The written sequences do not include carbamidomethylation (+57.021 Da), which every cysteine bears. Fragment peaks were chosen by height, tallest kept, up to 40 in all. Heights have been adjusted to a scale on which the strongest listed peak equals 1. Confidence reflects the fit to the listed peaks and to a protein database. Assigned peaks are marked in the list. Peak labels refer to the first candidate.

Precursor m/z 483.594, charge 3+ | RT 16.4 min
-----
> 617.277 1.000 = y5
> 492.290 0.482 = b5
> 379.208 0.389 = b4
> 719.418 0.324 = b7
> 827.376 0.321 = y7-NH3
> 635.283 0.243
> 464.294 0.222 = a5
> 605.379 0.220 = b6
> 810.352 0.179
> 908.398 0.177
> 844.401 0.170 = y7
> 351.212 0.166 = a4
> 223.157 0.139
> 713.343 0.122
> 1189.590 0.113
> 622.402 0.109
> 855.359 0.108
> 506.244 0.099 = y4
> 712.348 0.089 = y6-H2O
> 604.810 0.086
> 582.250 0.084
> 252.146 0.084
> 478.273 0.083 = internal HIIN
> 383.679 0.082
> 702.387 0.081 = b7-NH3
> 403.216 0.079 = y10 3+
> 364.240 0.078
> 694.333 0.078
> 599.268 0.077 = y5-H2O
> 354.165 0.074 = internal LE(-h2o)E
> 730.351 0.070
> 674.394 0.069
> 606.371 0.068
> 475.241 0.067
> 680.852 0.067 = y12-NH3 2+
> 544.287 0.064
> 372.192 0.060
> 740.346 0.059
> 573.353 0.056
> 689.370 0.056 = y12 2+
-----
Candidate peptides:
* AGIHIINLE(-h2o)ETEK (0.75)
* AGIHIINLEET(-h2o)EK (0.05)
* another sequence or form (0.20)

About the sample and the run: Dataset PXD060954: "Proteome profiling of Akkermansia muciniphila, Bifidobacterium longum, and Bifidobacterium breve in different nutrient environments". Sampled organism(s): Akkermansia muciniphila ATCC BAA-835. Experimental condition: strain: ATCC BAA-835; treatment: monoculture; medium: BHI base medium; material: cell pellet; time: 24 h. Digestion enzyme: trypsin. Acquired on timsTOF Pro.